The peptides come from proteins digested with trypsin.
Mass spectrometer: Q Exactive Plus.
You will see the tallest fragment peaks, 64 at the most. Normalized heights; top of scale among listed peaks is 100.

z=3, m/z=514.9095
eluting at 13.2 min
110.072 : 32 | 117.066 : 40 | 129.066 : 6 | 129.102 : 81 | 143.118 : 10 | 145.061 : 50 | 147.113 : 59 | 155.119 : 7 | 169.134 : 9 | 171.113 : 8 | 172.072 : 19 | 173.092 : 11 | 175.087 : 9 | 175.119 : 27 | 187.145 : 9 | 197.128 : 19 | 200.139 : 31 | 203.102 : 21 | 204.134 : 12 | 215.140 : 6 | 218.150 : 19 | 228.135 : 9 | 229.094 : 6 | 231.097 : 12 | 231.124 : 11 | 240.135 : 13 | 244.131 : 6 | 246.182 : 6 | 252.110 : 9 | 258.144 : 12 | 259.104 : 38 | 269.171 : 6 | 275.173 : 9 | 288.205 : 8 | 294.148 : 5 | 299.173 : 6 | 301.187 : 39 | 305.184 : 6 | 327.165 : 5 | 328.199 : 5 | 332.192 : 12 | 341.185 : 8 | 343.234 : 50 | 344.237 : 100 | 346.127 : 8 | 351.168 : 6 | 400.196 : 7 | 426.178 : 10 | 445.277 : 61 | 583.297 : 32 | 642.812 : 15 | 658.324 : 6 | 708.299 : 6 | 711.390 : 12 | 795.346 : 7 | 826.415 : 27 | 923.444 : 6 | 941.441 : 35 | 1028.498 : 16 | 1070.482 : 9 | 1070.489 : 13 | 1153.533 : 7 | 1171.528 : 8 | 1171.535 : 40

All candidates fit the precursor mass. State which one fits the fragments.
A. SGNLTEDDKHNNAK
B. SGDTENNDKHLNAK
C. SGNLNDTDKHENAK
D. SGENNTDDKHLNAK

The peptide is SGNLTEDDKHNNAK (A).

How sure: 99%
Labelled peaks:
| m/z | ion |
|---|---|
| 129.10 | y1-H2O |
| 147.11 | y1 |
| 145.06 | b2 |
| 1171.54 | y10 |
| 117.07 | a2 |
| 259.10 | b3 |
| 941.44 | y8 |
| 583.30 | y5 |
| 110.07 | imm H |
| 200.14 | y2-H2O |
| 826.42 | y7 |
| 218.15 | y2 |
| 642.81 | y11^2 |
| 1070.49 | y9 |
| 332.19 | y3 |
| 711.39 | y6 |
| 346.13 | internal TED |
| 1153.53 | y10-H2O |